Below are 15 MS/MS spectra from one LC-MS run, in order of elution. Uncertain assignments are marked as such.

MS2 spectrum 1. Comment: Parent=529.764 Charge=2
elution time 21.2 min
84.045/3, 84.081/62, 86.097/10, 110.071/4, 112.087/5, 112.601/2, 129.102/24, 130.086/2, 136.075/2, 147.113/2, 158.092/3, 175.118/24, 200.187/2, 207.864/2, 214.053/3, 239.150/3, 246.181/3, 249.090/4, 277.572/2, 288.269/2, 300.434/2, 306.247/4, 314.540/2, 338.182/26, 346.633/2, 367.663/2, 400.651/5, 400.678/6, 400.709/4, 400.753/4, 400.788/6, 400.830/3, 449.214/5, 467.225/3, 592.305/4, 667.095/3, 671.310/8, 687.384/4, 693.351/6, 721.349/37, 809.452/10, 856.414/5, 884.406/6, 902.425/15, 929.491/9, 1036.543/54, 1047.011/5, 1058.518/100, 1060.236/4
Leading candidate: KQIAEEYR, carrying a sodium ion in place of a proton (+21.982 Da) at an undetermined site
Match confidence: doubtful
Peak labels: y1 = 175.118; y2 = 338.182; y3 = 467.225; b5 = 592.305; b6 = 721.349; b7 = 884.406; y1-NH3 = 158.092; y3-H2O = 449.214; b2-H2O = 239.150; a6 = 693.351; a7 = 856.414; p = 1058.518; immonium E-H2O = 84.045; immonium K-NH3 = 84.081; immonium L/I = 86.097; immonium R-NH3 = 112.087; immonium Y = 136.075

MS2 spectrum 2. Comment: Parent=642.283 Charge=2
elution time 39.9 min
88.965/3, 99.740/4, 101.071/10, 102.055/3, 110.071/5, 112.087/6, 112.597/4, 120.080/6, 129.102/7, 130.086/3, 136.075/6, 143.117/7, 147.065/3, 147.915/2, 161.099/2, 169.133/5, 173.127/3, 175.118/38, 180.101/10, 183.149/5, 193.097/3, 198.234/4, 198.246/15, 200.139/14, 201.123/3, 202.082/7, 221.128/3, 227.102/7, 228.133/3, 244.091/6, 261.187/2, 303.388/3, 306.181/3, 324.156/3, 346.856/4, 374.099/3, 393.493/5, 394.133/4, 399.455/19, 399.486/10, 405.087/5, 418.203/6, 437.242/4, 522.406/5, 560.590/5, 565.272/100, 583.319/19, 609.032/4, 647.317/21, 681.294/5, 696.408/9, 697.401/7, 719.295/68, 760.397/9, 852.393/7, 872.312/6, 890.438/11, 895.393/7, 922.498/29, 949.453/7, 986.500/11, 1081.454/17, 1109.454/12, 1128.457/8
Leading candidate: unknown

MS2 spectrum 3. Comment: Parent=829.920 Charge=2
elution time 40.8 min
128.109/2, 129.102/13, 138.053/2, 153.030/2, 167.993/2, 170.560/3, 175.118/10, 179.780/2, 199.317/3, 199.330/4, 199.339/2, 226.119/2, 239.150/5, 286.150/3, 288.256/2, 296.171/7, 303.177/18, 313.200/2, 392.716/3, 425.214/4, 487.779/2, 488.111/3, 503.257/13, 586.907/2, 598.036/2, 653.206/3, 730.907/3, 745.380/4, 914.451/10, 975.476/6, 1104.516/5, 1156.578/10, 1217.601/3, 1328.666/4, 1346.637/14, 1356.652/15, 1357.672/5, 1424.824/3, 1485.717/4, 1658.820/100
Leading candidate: (+57.02)-VRELETELEAEQR
Match confidence: leaning
Peak labels: y1 = 175.118; y2 = 303.177; y4 = 503.257; y6 = 745.380; y8 = 975.476; y9 = 1104.516; y10 = 1217.601; y11 = 1346.637; b2 = 313.200; b7 = 914.451; b9 = 1156.578; b11 = 1356.652; y2-NH3 = 286.150; y12-NH3 = 1485.717; b2-NH3 = 296.171; b3-NH3 = 425.214; a1 = 129.102; a11 = 1328.666; p = 1658.820

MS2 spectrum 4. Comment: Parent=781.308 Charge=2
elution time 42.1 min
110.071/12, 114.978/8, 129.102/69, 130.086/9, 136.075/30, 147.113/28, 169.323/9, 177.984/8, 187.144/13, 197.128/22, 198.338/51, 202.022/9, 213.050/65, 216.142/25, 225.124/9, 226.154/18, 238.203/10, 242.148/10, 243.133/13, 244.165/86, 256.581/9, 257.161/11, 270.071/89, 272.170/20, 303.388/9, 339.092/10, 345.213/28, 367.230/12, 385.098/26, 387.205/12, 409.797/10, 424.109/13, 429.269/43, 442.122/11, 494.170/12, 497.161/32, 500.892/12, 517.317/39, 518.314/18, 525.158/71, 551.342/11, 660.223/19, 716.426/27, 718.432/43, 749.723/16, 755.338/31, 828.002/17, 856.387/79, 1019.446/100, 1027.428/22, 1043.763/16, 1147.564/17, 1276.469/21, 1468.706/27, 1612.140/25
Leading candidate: DN(-17.03)GDGTYTC(+57.02)SYTPK
Match confidence: leaning
Peak labels: y1 = 147.113; y2 = 244.165; y3 = 345.213; y6 = 755.338; y7 = 856.387; y8 = 1019.446; b2 = 213.050; b3 = 270.071; b4 = 385.098; b5 = 442.122; y1-H2O = 129.102; y1-NH3 = 130.086; y2-H2O = 226.154; b5-H2O = 424.109; b6-H2O = 525.158; immonium Y = 136.075

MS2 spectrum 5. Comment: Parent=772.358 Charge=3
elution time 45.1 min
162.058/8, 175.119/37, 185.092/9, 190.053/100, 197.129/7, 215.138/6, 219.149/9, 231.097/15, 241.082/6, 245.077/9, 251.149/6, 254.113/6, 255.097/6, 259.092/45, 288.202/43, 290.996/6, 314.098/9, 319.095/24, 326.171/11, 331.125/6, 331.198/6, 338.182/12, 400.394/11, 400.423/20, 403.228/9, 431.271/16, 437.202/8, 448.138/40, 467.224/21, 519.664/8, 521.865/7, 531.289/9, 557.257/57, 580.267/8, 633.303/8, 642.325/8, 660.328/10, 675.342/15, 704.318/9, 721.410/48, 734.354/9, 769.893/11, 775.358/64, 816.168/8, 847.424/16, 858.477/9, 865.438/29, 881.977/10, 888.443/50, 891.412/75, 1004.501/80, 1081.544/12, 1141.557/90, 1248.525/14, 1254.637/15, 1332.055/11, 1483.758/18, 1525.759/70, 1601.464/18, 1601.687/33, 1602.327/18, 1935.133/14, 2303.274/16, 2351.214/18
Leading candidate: SLHEPSTITTDDEIDEQDIR picked at isotope +1
Match confidence: confident
PTMs: none
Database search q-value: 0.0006
Peak labels: y1 = 175.119; y2 = 288.202; y3 = 403.228; y4 = 531.289; y5 = 660.328; y6 = 775.358; y7 = 888.443; b3 = 338.182; b4 = 467.224; b8 = 865.438; y5-H2O = 642.325; b6-H2O = 633.303; b7-H2O = 734.354; b8-H2O = 847.424

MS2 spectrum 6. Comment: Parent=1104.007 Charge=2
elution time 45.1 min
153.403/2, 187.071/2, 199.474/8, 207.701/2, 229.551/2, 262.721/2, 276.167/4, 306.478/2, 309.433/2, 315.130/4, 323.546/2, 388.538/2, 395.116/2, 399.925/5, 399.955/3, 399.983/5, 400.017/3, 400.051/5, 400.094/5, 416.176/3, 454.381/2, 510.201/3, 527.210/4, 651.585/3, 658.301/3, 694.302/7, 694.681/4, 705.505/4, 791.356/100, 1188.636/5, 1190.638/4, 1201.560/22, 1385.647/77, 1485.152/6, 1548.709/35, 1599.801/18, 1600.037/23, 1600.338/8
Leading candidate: ETGEQIYPSPPNTC(+57.02)AGVETR picked at isotope +1
Match confidence: tentative
Peak labels: y2 = 276.167; y11 = 1201.560; y13 = 1385.647; y14 = 1548.709; b6 = 658.301; b5-H2O = 527.210; internal-GEQ = 315.130; internal-TGEQ = 416.176

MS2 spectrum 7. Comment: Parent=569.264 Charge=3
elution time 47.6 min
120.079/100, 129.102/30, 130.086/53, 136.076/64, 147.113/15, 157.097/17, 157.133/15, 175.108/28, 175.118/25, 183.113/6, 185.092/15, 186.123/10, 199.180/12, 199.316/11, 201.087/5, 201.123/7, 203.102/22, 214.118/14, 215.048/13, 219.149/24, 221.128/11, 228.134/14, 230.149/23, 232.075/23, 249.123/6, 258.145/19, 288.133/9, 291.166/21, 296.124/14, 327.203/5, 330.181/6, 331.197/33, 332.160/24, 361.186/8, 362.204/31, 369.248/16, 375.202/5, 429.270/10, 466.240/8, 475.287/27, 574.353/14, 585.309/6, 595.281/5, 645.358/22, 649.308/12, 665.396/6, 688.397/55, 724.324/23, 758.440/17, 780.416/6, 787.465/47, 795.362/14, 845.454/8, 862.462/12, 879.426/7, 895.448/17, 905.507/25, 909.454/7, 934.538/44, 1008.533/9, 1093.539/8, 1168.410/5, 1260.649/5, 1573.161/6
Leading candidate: no confident match

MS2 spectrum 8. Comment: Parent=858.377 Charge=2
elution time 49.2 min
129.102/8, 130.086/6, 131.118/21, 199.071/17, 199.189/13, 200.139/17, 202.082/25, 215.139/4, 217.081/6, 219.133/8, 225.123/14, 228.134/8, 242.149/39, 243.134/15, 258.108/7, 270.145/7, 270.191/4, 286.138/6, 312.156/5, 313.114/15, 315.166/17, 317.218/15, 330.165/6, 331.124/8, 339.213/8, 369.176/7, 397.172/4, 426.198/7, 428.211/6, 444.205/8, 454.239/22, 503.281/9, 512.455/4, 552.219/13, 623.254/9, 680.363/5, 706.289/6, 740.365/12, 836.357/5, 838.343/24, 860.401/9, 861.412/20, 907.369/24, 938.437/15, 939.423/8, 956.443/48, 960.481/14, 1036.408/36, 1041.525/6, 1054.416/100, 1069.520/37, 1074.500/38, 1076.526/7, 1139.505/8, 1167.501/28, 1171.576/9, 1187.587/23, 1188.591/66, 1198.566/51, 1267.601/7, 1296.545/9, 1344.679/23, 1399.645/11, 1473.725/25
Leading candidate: RIS(+79.97)DATNSEIESNLS
Match confidence: confident
PTMs: phosphorylation on S3
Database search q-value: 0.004
Peak labels: y2 = 219.133; b2 = 270.191; b4 = 552.219; b5 = 623.254; b7 = 838.343; b9 = 1054.416; b10 = 1167.501; b11 = 1296.545; y3-H2O = 315.166; y8-H2O = 860.401; b3-H3PO4 = 339.213; b4-H3PO4 = 454.239; b6-H2O = 706.289; b7-H3PO4 = 740.365; b8-H2O = 907.369; b9-H3PO4 = 956.443; b9-H2O = 1036.408; b10-H3PO4 = 1069.520; b11-H3PO4 = 1198.566; b13-H3PO4 = 1399.645; a10 = 1139.505; internal-SE-H2O = 199.071; internal-NL-CO = 200.139; internal-NS = 202.082; internal-EI-CO = 215.139; internal-SE = 217.081; internal-EI-H2O = 225.123; internal-NL = 228.134; internal-EI = 243.134; internal-SEI-H2O = 312.156; internal-NSE-H2O = 313.114; internal-SEI = 330.165; internal-NSE = 331.124; internal-NSEI = 444.205

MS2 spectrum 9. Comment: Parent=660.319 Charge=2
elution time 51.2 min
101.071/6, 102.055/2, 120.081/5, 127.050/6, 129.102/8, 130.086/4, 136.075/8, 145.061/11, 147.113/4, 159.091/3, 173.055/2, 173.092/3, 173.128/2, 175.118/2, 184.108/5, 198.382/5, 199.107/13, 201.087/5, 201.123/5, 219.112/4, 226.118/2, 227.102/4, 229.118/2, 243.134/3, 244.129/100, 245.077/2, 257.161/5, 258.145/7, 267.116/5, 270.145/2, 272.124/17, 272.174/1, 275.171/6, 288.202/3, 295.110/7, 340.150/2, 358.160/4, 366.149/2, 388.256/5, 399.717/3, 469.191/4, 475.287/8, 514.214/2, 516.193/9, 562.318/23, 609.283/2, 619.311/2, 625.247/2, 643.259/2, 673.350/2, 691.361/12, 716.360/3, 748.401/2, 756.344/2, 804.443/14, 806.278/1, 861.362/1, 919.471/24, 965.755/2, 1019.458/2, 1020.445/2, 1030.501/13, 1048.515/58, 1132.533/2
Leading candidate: (+57.02)-DVEDLESSLQK
Match confidence: fairly confident
Next best: D(+57.02)VEDLESSLQK - doubtful
The site of the modification is ambiguous.
PTMs: carbamidomethylation on the N-terminus
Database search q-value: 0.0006
Peak labels (top candidate): y1 = 147.113; y2 = 275.171; y3 = 388.256; y4 = 475.287; y5 = 562.318; y6 = 691.361; y7 = 804.443; y8 = 919.471; y9 = 1048.515; b1 = 173.055; b2 = 272.124; b4 = 516.193; y1-H2O = 129.102; y1-NH3 = 130.086; y2-H2O = 257.161; y2-NH3 = 258.145; y6-H2O = 673.350; y9-H2O = 1030.501; a1 = 145.061; a2 = 244.129; internal-SL-CO = 173.128; internal-SL = 201.123; internal-VE = 229.118; internal-LE = 243.134; internal-ED = 245.077; internal-EDL-H2O = 340.150; internal-EDL = 358.160; immonium Q = 101.071; immonium E = 102.055

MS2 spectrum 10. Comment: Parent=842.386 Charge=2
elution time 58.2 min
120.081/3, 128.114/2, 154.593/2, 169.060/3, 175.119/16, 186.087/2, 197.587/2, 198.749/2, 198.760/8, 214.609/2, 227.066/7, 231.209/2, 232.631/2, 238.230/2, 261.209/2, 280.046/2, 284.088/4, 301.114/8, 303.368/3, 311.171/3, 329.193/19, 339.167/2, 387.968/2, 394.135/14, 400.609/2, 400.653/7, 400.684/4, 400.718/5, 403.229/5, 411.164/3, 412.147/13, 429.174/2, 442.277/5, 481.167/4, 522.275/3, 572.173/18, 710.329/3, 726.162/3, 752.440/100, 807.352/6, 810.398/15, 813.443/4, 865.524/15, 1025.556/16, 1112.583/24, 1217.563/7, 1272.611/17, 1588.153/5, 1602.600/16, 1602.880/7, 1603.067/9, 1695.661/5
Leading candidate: EN(-17.03)GQC(+57.02)SC(+57.02)LPNVIGPR
Match confidence: doubtful
Next best: ENGQ(-17.03)C(+57.02)SC(+57.02)LPNVIGPR - doubtful
The site of the modification is ambiguous.
Peak labels (top candidate): y1 = 175.119; y3 = 329.193; y4 = 442.277; y7 = 752.440; y8 = 865.524; y9 = 1025.556; y10 = 1112.583; y11 = 1272.611; b2 = 227.066; b3 = 284.088; b4 = 412.147; b5 = 572.173; b4-H2O = 394.135; internal-GQ = 186.087; internal-PNV = 311.171

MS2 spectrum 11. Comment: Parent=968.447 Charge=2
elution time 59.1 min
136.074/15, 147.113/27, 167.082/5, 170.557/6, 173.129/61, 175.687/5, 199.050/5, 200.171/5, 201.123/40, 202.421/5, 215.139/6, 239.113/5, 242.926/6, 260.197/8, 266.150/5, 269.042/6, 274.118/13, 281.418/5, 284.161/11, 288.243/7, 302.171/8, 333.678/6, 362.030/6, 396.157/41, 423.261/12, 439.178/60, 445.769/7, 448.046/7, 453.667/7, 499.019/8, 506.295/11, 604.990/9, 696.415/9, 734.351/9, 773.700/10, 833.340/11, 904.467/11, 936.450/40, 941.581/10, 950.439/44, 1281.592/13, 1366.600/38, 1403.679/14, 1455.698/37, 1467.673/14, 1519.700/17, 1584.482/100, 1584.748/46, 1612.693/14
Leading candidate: SLTDPSVLDTGEEM(+15.99)YIK and a sodium ion in place of a proton (+21.982 Da), position not fixed by the fragments
Match confidence: leaning
Next best: SLTDP(+15.99)SVLDTGEEMYIK with a sodium ion in place of a proton (+21.982 Da) (unlocalised) - doubtful
The site of the modification is ambiguous.
Peak labels (top candidate): y1 = 147.113; y2 = 260.197; y3 = 423.261; b2 = 201.123; b3 = 302.171; b4 = 439.178; b9 = 950.439; b13 = 1366.600; y4-CH4SO = 506.295; b3-H2O = 284.161; b15-CH4SO = 1612.693; a2 = 173.129; p-CH4SO^2+ = 936.450; immonium Y = 136.074

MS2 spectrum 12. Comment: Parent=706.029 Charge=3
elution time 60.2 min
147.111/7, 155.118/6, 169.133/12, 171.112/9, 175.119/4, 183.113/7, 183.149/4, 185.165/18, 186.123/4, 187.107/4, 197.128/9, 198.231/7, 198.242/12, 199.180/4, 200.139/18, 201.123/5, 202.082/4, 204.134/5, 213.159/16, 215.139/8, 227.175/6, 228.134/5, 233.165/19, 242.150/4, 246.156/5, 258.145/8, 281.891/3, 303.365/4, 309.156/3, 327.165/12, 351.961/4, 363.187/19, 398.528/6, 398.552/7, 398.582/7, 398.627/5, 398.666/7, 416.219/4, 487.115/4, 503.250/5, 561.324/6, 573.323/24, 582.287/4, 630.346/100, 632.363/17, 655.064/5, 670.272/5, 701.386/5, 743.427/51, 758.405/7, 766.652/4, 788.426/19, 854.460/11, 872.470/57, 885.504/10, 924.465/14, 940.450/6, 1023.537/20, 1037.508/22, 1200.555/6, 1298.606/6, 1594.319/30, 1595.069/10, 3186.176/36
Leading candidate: AVSSVSNLN(+0.98)GNSLEIGPLSEK
Match confidence: leaning
Next best: AVSSVSNLNGN(+0.98)SLEIGPLSEK - doubtful
Peak labels (top candidate): y1 = 147.111; y3 = 363.187; y5 = 573.323; y6 = 630.346; y7 = 743.427; y8 = 872.470; b2 = 171.112; b3 = 258.145; b8 = 758.405; y8-H2O = 854.460; b4-H2O = 327.165

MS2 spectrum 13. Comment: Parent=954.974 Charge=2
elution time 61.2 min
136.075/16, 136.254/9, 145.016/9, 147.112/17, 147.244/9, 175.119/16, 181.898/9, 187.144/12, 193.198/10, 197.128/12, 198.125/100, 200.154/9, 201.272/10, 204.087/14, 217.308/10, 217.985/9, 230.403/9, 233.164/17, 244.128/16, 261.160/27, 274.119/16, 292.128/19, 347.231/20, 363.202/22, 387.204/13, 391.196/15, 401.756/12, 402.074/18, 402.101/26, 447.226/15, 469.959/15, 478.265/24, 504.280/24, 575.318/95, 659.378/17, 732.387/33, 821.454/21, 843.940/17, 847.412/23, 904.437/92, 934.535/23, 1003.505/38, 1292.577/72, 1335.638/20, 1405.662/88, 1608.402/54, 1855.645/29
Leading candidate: IFSGVIC(+57.02)EVGN(+0.98)GDNVSIK
Match confidence: confident
PTMs: carbamidomethylation on C7 and deamidation on N11
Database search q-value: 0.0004
Peak labels: y1 = 147.112; y3 = 347.231; y7 = 732.387; y8 = 847.412; y9 = 904.437; y10 = 1003.505; y12 = 1292.577; y13 = 1405.662; b2 = 261.160; b5 = 504.280; b4-H2O = 387.204; a2 = 233.164; internal-SGV = 244.128; internal-FSG-H2O = 274.119; internal-FSG = 292.128; internal-FSGV = 391.196

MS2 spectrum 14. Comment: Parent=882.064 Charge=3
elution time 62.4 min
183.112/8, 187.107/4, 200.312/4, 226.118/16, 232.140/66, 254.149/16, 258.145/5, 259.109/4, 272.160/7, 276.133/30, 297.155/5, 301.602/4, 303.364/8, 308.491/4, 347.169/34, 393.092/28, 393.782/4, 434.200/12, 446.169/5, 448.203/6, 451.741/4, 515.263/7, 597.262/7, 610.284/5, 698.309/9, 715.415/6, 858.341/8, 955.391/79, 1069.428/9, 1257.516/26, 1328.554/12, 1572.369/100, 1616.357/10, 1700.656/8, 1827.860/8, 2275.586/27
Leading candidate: FQALSVLGDC(+57.02)PQASTNPC(+57.02)TYSN(+0.98)GR
Match confidence: fairly confident
PTMs: carbamidomethylation on C10, carbamidomethylation on C18 and deamidation on N22
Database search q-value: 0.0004
Peak labels: y2 = 232.140; y4 = 434.200; y5 = 597.262; y6 = 698.309; y7 = 858.341; y8 = 955.391; y9 = 1069.428; y11 = 1257.516; y12 = 1328.554; b2 = 276.133; b3 = 347.169; b2-NH3 = 259.109; internal-SV = 187.107; internal-PQ = 226.118; internal-ALS-H2O = 254.149; internal-ALS = 272.160; internal-PQA = 297.155; internal-LGDC(+57.02) = 446.169

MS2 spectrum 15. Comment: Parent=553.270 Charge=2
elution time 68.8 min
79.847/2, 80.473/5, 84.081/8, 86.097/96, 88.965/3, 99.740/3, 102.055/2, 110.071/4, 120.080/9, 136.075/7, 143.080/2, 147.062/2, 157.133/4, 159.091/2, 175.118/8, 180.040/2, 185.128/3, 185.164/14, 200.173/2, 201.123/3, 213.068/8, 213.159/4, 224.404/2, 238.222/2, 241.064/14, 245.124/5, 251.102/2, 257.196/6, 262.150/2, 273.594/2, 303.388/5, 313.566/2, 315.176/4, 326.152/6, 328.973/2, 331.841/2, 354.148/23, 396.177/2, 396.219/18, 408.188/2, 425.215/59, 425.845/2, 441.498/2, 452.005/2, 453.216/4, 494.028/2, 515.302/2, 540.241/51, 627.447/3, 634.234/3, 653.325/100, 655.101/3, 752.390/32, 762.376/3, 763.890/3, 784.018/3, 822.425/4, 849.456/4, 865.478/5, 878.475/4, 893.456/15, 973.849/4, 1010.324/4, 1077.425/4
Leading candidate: C(+39.99)PIVIDYSR
Match confidence: leaning
Peak labels: y1 = 175.118; y2 = 262.150; y3 = 425.215; y4 = 540.241; y5 = 653.325; y6 = 752.390; y7 = 865.478; b2 = 241.064; b3 = 354.148; b4 = 453.216; y2-NH3 = 245.124; y3-NH3 = 408.188; a2 = 213.068; a3 = 326.152; internal-IV-CO = 185.164; internal-IV = 213.159; internal-YS = 251.102; immonium L/I = 86.097; immonium Y = 136.075

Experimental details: Sample: Schistosoma mansoni. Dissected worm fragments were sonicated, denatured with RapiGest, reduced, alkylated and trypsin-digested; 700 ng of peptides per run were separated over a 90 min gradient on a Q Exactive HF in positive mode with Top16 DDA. The digesting enzyme was trypsin. The mass spectrometer was Q Exactive HF.